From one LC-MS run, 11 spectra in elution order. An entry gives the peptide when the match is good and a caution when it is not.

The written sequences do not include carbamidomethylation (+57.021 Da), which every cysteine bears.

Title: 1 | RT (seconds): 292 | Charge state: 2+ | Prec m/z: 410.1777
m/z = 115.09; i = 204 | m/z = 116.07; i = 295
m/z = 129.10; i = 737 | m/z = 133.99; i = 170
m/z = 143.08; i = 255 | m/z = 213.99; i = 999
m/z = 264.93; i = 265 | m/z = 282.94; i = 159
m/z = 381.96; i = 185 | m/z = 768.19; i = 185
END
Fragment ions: none made
Proposed sequence: unknown
Measured neutral mass: 818.341 Da

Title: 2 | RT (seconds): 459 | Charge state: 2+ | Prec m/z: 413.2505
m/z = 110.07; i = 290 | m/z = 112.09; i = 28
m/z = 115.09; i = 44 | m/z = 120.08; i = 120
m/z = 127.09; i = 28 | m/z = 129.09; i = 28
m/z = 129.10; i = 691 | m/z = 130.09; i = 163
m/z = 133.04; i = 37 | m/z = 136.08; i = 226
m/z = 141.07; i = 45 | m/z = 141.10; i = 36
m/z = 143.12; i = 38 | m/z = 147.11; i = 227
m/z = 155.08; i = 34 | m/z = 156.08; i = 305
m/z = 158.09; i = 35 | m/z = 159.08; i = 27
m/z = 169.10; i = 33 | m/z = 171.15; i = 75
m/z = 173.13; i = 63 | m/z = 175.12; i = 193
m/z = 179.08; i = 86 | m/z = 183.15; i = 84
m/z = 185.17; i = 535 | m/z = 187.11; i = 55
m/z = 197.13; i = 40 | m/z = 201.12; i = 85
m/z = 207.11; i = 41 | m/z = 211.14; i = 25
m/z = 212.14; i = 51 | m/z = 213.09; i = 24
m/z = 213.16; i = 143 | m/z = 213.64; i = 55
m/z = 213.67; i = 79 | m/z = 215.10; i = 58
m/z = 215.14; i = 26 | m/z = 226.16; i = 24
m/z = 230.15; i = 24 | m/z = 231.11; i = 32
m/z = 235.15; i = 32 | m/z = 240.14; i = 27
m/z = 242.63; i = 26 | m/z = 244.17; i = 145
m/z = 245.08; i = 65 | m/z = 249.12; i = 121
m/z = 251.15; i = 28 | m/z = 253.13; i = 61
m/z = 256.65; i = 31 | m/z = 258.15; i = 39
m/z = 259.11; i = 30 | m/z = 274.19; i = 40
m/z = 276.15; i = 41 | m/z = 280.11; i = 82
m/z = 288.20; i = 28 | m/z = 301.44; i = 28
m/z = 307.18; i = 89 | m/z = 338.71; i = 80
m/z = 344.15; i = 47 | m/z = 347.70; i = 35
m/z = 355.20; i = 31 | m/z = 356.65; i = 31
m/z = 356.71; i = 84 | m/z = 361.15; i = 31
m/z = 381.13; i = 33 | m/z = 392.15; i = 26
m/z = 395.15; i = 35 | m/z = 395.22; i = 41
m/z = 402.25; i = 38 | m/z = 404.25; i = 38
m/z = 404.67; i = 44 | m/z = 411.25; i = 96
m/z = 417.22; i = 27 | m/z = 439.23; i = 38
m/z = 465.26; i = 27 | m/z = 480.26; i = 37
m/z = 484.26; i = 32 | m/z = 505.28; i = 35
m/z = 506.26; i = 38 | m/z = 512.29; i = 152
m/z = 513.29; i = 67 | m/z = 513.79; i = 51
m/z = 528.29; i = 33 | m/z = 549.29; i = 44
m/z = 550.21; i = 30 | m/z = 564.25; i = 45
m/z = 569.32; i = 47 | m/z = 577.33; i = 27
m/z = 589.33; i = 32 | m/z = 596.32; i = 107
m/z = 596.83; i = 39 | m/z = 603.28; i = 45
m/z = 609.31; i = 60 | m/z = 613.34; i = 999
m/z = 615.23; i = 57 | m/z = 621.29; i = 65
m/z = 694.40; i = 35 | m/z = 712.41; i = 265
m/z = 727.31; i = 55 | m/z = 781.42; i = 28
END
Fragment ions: 175.12 -> y1+ +R | 274.19 -> y2+ +V | 411.25 -> y3+ +H | 512.29 -> y4+ +T | 256.65 -> y4++ | 613.34 -> y5+ +T | 307.18 -> y5++ | 712.41 -> y6+ +V | 356.71 -> y6++ | 213.16 -> b2+ +IV | 158.09 -> y1-NH3+ | 596.32 -> y5-NH3+ | 694.40 -> y6-H2O+ | 347.70 -> y6-H2O++ | 185.17 -> a2+ | 404.25 -> parent-H2O++ | 439.23 -> int(VTTH) | 110.07 -> Imm-H | 112.09 -> Imm-R-NH3
Proposed sequence: IVTTHVR
ID confidence: very likely
Mods: none; Chemical formula: C36H64N12O10; Precursor mass error: -0.5 ppm; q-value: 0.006; Source protein: dynamin GTPase (dnm2b, Q6P122); Taxon: Danio rerio; Measured neutral mass: 824.486 Da

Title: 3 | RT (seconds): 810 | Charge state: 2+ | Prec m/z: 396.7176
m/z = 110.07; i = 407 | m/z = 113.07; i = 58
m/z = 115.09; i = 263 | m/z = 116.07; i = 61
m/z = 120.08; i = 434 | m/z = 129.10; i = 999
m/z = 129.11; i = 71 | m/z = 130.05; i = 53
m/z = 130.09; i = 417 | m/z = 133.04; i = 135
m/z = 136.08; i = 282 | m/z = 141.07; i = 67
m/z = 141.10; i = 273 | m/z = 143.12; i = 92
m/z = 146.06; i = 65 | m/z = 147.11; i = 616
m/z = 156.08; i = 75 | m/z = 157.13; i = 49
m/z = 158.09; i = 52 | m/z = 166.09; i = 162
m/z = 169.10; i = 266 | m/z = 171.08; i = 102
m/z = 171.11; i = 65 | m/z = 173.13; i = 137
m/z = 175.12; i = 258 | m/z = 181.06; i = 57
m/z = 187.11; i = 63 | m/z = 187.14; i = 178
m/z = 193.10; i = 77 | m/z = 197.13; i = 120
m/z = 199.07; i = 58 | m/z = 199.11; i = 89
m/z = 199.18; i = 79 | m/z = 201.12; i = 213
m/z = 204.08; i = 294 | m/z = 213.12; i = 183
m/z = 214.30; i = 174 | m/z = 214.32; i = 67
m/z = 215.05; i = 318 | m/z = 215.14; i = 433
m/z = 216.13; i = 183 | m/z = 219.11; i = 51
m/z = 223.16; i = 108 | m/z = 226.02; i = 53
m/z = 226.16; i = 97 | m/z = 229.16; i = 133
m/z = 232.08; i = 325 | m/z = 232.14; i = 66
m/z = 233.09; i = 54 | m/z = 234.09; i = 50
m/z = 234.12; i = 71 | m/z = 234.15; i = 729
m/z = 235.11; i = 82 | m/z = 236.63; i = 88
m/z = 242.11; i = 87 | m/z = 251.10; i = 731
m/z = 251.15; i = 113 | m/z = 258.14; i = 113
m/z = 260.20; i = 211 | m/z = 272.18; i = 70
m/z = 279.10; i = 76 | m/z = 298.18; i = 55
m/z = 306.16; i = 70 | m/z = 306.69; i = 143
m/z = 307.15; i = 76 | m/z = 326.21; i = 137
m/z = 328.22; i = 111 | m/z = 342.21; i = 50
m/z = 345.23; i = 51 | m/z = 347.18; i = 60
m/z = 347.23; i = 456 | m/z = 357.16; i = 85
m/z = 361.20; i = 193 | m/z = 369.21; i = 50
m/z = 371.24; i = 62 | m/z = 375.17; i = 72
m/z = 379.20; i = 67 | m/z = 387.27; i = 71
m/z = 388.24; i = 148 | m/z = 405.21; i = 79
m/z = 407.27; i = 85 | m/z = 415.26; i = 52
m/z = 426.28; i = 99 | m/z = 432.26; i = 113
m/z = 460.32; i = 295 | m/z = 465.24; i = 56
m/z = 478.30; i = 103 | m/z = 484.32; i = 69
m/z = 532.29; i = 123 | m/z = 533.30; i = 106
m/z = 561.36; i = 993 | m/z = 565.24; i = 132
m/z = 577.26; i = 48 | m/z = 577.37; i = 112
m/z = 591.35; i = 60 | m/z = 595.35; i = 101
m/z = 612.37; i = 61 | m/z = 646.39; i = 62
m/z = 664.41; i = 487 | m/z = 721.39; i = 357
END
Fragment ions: 147.11 -> y1+ +K | 234.15 -> y2+ +S | 347.23 -> y3+ +L | 460.32 -> y4+ +L | 561.36 -> y5+ +T | 721.39 -> y6+ +C | 361.20 -> y6++ | 232.08 -> b2+ +AC | 129.10 -> y1-H2O+ | 130.09 -> y1-NH3+ | 216.13 -> y2-H2O+ | 272.18 -> y5-H2O++ | 204.08 -> a2+ | 328.22 -> int(TLL) | 357.16 -> int(CTL-H2O) | 375.17 -> int(CTL) | 415.26 -> int(TLLS) | 133.04 -> Imm-C(cam)
Proposed sequence: ACTLLSK
ID confidence: very likely
Mods: only the fixed ones; Chemical formula: C33H61N9O11S; Precursor mass error: -0.6 ppm; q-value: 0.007; Source protein: Golgi-specific brefeldin A-resistance guanine nucleotide exchange factor 1 isoform X1 (gbf1, A0AA54CV65); Taxon: Danio rerio; Measured neutral mass: 791.421 Da

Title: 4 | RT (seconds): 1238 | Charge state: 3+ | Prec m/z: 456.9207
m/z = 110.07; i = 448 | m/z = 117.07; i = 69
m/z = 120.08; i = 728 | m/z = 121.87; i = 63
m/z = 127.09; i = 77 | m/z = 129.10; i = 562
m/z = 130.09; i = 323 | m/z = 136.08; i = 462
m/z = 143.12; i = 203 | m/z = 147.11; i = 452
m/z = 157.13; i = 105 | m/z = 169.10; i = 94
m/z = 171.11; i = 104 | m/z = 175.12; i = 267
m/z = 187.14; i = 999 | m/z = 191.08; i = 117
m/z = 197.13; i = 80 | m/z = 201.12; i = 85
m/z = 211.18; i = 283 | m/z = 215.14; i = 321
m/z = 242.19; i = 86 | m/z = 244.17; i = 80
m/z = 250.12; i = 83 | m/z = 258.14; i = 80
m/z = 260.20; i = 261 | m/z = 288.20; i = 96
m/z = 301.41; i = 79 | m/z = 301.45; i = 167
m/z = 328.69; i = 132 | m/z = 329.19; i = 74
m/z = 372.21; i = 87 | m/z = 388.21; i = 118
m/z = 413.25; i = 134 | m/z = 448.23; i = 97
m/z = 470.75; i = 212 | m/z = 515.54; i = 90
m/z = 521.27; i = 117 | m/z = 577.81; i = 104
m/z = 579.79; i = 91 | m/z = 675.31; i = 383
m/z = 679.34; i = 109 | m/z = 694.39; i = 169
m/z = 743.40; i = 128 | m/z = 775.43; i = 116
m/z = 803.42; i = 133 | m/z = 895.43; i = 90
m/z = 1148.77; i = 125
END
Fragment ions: 147.11 -> y1+ +K | 260.20 -> y2+ +L | 803.42 -> y7+ | 470.75 -> y8++ +H | 521.27 -> y9++ +T | 577.81 -> y10++ +I | 215.14 -> b2+ +TI | 129.10 -> y1-H2O+ | 130.09 -> y1-NH3+ | 242.19 -> y2-H2O+ | 197.13 -> b2-H2O+ | 187.14 -> a2+ | 110.07 -> Imm-H
Proposed sequence: TIITHNVNTDLK
ID confidence: near certain
Mods: none; Chemical formula: C59H101N17O20; Precursor mass error: -0.4 ppm; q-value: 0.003; Source protein: von Willebrand factor A domain-containing protein 7 isoform X1 (LOC100535144, A0A8M1REV5); Taxon: Danio rerio; Measured neutral mass: 1367.740 Da

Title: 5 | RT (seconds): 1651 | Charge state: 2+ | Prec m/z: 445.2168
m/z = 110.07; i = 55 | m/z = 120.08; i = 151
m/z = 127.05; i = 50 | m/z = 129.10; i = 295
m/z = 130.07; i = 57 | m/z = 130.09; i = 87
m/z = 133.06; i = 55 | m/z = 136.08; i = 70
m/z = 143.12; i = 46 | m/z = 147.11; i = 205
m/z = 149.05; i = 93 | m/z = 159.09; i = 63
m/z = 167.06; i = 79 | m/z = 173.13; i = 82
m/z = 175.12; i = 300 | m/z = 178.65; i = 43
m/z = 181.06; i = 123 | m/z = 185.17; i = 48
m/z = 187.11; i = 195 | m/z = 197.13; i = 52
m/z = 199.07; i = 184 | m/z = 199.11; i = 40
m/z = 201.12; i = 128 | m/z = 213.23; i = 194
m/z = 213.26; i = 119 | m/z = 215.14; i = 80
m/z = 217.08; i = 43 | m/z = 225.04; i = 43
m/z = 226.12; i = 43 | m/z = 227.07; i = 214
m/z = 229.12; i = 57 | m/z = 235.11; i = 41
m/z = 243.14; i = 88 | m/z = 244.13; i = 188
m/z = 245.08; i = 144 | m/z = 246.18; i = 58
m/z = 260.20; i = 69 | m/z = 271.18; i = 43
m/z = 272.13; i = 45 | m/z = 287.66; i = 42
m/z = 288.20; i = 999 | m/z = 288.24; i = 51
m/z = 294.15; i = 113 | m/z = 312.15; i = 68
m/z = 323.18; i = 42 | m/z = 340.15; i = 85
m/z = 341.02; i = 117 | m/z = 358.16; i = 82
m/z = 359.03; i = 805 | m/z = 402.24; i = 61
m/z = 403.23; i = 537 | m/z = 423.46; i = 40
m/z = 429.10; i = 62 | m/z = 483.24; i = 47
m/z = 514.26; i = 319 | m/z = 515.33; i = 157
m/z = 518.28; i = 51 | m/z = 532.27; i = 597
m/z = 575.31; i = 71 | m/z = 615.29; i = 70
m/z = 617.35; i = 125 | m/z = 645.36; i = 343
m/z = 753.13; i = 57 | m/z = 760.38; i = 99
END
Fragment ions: 175.12 -> y1+ +R | 288.20 -> y2+ +L | 403.23 -> y3+ +D | 532.27 -> y4+ +E | 645.36 -> y5+ +L | 323.18 -> y5++ | 760.38 -> y6+ +D | 245.08 -> b2+ +ED | 358.16 -> b3+ +L | 271.18 -> y2-NH3+ | 514.26 -> y4-H2O+ | 227.07 -> b2-H2O+ | 340.15 -> b3-H2O+ | 217.08 -> a2+ | 201.12 -> int(DL-CO) | 215.14 -> int(LE-CO) | 229.12 -> int(DL) | 243.14 -> int(LE)
Proposed sequence: EDLEDLR
ID confidence: very likely
Mods: none; Chemical formula: C36H60N10O16; Precursor mass error: +0.2 ppm; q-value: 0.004; Source protein: Plastin-1 isoform X1 (pls1, A0AC58GG63); Taxon: Danio rerio; Measured neutral mass: 888.419 Da

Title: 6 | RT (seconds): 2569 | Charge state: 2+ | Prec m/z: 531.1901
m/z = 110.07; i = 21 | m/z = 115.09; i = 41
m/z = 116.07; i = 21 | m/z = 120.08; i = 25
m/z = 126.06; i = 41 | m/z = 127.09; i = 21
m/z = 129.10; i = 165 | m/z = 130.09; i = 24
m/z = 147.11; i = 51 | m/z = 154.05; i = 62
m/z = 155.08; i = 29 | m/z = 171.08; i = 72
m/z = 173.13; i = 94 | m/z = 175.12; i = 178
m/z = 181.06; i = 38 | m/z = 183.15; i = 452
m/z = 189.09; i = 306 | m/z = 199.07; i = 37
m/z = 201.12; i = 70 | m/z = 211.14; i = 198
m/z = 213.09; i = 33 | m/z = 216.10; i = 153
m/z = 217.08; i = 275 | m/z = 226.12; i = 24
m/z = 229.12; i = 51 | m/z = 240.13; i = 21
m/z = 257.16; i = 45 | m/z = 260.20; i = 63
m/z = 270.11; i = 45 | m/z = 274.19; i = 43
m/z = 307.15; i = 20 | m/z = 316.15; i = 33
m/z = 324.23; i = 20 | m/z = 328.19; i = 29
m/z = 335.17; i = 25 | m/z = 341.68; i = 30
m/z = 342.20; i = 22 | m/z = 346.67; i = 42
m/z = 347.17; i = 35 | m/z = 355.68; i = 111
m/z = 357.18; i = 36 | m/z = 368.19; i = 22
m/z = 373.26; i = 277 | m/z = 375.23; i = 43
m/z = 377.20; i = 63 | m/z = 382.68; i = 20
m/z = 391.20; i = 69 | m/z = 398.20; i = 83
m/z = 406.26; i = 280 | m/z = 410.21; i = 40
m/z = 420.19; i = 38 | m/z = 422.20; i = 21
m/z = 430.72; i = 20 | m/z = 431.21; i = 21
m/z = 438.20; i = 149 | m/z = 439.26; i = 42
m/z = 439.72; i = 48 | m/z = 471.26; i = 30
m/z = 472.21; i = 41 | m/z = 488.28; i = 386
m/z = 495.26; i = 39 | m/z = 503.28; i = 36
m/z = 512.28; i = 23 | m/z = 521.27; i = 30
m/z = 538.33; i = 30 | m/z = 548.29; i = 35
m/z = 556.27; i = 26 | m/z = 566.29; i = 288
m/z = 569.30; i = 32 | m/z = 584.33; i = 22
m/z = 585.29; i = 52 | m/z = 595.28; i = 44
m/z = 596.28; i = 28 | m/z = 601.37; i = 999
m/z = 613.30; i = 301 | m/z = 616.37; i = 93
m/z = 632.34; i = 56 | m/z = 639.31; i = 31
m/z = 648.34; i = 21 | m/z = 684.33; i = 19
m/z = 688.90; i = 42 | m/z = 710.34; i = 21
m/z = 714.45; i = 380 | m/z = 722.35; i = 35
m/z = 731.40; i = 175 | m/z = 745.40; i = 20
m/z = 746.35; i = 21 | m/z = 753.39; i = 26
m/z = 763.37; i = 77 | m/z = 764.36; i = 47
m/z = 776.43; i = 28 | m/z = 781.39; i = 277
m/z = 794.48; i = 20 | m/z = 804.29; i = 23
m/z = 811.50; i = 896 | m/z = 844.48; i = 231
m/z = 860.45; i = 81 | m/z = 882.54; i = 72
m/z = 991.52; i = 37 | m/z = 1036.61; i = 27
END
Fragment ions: none made
Proposed sequence: unidentified
Measured neutral mass: 1060.366 Da

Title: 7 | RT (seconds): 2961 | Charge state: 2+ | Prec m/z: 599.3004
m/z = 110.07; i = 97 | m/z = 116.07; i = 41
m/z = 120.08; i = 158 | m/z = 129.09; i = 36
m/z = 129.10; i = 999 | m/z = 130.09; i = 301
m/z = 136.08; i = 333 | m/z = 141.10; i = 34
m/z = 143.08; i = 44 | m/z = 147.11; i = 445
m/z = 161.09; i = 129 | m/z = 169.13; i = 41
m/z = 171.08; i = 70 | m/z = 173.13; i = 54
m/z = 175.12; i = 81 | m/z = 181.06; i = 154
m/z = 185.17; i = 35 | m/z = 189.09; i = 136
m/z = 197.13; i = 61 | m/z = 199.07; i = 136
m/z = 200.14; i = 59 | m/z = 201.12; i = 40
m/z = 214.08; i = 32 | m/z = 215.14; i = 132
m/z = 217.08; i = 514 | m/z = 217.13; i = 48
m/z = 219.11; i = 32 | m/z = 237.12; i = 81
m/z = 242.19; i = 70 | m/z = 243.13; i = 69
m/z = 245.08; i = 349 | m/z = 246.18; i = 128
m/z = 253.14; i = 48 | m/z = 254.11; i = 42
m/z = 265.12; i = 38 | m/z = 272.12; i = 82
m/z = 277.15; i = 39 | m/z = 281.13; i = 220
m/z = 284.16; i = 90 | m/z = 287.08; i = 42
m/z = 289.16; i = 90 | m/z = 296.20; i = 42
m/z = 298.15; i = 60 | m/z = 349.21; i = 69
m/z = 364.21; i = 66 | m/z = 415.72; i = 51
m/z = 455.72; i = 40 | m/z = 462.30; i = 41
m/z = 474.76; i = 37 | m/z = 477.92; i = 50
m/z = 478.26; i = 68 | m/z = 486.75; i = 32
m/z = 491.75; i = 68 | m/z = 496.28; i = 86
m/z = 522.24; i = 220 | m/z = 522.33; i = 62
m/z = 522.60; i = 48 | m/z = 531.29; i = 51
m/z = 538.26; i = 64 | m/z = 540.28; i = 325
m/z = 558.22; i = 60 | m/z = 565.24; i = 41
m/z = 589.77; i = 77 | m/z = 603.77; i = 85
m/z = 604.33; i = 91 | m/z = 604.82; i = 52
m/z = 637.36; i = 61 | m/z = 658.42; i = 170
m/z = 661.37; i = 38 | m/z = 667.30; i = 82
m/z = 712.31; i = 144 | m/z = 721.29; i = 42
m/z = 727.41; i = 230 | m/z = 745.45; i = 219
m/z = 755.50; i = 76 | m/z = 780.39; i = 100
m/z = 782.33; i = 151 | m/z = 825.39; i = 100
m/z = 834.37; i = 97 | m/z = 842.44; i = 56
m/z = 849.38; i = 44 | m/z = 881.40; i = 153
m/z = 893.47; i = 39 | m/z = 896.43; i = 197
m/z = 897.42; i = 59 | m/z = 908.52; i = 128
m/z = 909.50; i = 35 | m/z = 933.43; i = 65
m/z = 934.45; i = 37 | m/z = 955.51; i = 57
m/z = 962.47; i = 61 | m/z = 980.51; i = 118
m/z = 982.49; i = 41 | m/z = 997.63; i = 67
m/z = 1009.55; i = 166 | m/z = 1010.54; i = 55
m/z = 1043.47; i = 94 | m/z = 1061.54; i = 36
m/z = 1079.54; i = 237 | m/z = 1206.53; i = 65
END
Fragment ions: 175.12 -> y1+ +R | 565.24 -> y4+ +CET | 712.31 -> y5+ +F | 825.39 -> y6+ +I | 896.43 -> y7+ +A | 189.09 -> b2+ +ST | 171.08 -> b2-H2O+ | 284.16 -> b3-H2O+ | 161.09 -> a2+ | 120.08 -> Imm-F
Proposed sequence: STIAIFCETR
ID confidence: very likely
Mods: only the fixed ones; Chemical formula: C51H84N14O17S; Precursor mass error: +0.2 ppm; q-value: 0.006; Source protein: long-chain-fatty-acid--CoA ligase (acsl4a, Q6PFP1); Taxon: Danio rerio; Measured neutral mass: 1196.586 Da

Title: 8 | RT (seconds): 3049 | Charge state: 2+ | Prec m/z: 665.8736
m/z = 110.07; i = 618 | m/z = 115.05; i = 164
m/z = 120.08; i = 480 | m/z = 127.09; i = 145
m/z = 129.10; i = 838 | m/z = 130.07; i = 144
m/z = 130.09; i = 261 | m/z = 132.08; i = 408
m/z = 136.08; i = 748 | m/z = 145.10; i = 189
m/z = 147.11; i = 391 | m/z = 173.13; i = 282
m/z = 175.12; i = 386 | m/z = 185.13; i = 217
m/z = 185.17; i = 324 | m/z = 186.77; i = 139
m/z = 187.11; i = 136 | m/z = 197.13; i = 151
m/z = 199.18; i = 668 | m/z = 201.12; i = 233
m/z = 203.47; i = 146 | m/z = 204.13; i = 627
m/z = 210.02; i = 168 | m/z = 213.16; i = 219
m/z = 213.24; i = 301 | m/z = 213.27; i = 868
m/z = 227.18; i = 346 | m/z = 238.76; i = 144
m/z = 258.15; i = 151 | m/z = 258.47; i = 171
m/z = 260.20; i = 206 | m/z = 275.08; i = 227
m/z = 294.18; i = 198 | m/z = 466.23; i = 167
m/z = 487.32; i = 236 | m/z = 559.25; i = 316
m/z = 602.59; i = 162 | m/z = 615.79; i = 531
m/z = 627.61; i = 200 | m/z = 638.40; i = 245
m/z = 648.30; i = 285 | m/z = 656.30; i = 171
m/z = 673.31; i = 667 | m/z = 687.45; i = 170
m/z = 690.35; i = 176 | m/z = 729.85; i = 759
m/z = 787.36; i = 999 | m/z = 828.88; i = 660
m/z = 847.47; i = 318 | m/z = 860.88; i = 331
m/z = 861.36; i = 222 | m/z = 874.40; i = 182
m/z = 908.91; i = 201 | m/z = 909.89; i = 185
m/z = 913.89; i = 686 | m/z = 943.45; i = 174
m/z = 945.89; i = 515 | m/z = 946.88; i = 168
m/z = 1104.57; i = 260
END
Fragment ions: 147.11 -> y1+ +K | 204.13 -> y2+ +G | 487.32 -> y5+ +ALV | 687.45 -> y7+ +SI | 847.47 -> y8+ +C | 1104.57 -> y10+ +EQ | 227.18 -> b2+ +LL | 129.10 -> y1-H2O+ | 130.09 -> y1-NH3+ | 187.11 -> y2-NH3+ | 199.18 -> a2+
Proposed sequence: LLEQCSIALVGK
ID confidence: very likely
Mods: only the fixed ones; Chemical formula: C58H103N15O18S; Precursor mass error: +0.0 ppm; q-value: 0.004; Measured neutral mass: 1329.733 Da

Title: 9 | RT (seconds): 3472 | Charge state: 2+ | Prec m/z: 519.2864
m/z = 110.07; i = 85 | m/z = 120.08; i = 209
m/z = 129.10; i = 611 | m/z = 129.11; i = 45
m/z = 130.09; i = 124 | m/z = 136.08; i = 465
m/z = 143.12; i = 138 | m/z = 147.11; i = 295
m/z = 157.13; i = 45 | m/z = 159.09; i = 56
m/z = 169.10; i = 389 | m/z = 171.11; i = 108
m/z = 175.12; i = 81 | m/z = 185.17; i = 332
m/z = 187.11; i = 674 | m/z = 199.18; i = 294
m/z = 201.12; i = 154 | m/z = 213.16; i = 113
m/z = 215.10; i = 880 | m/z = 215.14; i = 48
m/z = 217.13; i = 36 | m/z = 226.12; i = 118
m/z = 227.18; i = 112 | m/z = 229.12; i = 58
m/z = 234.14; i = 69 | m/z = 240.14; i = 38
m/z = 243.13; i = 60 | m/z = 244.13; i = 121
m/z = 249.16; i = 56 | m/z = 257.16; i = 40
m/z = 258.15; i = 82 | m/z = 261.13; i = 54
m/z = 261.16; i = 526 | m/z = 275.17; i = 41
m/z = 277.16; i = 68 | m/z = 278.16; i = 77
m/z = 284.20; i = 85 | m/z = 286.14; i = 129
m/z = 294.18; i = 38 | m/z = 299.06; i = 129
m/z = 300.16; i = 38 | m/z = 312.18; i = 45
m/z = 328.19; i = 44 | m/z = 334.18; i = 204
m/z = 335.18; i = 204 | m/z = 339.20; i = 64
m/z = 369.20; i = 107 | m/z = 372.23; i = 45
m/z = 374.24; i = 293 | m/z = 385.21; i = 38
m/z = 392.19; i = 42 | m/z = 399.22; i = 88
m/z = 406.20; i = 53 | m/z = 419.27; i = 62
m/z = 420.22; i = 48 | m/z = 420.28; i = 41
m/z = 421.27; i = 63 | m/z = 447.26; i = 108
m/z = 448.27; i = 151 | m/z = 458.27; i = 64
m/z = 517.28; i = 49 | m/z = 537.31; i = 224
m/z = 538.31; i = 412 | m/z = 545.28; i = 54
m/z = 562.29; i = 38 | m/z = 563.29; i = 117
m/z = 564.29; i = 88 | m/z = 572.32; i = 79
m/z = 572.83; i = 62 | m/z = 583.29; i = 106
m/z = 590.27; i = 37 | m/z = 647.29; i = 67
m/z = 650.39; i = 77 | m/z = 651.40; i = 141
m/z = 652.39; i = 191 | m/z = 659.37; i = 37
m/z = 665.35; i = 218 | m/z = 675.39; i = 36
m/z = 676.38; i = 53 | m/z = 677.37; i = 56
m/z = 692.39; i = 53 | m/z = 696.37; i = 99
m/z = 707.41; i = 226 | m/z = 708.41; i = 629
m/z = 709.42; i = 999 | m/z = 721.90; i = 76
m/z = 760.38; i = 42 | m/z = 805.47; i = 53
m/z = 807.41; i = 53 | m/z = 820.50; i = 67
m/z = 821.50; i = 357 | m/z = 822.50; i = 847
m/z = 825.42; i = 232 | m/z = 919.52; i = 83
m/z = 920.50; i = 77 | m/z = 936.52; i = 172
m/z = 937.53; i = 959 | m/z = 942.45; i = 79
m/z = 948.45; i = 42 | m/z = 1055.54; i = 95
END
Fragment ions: 147.11 -> y1+ +K | 234.14 -> y2+ +S | 420.22 -> y3+ +W | 583.29 -> y4+ +Y | 696.37 -> y5+ +I | 825.42 -> y6+ +E | 213.16 -> b2+ +VL | 129.10 -> y1-H2O+ | 130.09 -> y1-NH3+ | 807.41 -> y6-H2O+ | 920.50 -> y7-H2O+ | 185.17 -> a2+ | 136.08 -> Imm-Y | 159.09 -> Imm-W
Proposed sequence: VLEIYWSK
ID confidence: very likely
Mods: none; Chemical formula: C51H76N10O13; Precursor mass error: -1.0 ppm; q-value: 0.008; Source protein: Probable E3 ubiquitin-protein ligase HERC4 (herc56.1, A0AB32TSH0); Taxon: Danio rerio; Measured neutral mass: 1036.558 Da
Another precursor seems to contribute: VDLGLYLNK (2+, m/z 517.80): 215.10 -> b2+ | 261.16 -> y2+ | 328.19 -> b3+ | 374.24 -> y3+ | 385.21 -> b4+ | 537.31 -> y4+ | 650.39 -> y5+ | 707.41 -> y6+ | 820.50 -> y7+

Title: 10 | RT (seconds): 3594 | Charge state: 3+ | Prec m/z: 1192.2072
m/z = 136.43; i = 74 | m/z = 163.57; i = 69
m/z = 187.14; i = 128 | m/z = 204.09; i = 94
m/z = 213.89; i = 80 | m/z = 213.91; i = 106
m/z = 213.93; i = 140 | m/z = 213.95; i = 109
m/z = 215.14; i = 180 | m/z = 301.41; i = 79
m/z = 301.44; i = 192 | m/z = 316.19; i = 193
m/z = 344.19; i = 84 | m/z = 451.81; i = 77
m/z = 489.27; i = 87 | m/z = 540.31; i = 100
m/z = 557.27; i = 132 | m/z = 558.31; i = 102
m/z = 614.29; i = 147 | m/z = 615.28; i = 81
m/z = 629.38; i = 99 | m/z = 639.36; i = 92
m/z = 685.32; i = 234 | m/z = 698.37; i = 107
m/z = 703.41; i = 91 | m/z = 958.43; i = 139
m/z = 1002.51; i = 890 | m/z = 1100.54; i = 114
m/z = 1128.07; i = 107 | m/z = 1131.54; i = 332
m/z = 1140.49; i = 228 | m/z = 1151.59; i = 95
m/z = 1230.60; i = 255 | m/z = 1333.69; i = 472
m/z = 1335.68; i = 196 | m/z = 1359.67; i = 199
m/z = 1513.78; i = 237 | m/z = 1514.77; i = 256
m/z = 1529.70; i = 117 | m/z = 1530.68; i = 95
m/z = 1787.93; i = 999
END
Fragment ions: none made
Proposed sequence: not identified
Measured neutral mass: 3573.600 Da

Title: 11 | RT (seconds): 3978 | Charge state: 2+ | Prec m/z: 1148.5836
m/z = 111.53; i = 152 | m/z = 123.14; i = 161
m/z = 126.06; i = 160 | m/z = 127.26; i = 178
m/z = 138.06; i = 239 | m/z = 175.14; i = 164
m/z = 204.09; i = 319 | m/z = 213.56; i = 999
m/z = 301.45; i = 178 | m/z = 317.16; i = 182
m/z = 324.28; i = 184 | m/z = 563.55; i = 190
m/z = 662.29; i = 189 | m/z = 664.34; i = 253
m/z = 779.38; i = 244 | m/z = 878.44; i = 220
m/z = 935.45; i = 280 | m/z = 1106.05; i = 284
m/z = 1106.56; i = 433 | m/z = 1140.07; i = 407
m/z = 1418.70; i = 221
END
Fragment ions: 1418.70 -> y11+ | 779.38 -> b6+ | 878.44 -> b7+ +V | 1140.07 -> parent-NH3++
Proposed sequence: KLDFM(+15.99)QVCAVHRHLLPCR
ID confidence: toss-up
Measured neutral mass: 2295.153 Da

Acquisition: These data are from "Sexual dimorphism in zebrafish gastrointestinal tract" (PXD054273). This one is from Danio rerio. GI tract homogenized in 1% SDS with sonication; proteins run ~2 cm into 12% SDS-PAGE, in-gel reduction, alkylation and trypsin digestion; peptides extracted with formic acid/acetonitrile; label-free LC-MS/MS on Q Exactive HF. Peptides were generated by digestion with trypsin. Spectra from Q Exactive HF, fragmentation method HCD.